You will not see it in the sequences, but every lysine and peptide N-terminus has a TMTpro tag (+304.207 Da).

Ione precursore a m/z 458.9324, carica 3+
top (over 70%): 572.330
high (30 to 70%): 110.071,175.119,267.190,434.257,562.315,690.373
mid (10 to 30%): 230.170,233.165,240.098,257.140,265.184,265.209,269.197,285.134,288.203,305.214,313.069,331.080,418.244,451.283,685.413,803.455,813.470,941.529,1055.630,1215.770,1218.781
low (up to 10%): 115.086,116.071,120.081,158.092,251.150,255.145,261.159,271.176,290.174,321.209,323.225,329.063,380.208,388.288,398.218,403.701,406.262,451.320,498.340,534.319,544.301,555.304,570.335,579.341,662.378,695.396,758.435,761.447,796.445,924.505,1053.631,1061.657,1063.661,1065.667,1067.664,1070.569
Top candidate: EQQLHFIR (confidence 0.99)
PTMs: only the fixed ones
Monoisotopic mass: 1373.7740 Da
Intensity explained: 63%
Backbone bonds with an ion: 6 of 7
Species: Mus musculus
Measured neutral mass: 1373.775 Da
Order taken from the database: H5-F6
Fragment assignments: 175.119 y1 +R; 288.203 y2 +I; 572.330 y4 +HF; 685.413 y5 +L; 813.470 y6 +Q; 941.529 y7 +Q; 434.257 b1 +E; 562.315 b2 +Q; 690.373 b3 +Q; 803.455 b4 +L; 544.301 b6²⁺ +HF; 158.092 y1-NH3; 271.176 y2-NH3; 418.244 y3-NH3; 555.304 y4-NH3; 796.445 y6-NH3; 924.505 y7-NH3; 406.262 a1; 534.319 a2; 662.378 a3; 233.165 int. FI-CO; 251.150 int. LH; 257.140 int. HF-CO; 261.159 int. FI; 285.134 int. HF; 398.218 int. LHF; 110.071 immonium H; 120.081 immonium F; 305.214 cleaved tag

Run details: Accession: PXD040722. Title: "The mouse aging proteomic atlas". The sample derives from Mus musculus. Sample details: strain: C57BL/6J; genotype: wild type; mixed in run: ages 6, 15, 24 and 30 months. Digestion enzyme: trypsin. MS/MS acquired on Orbitrap Fusion Lumos.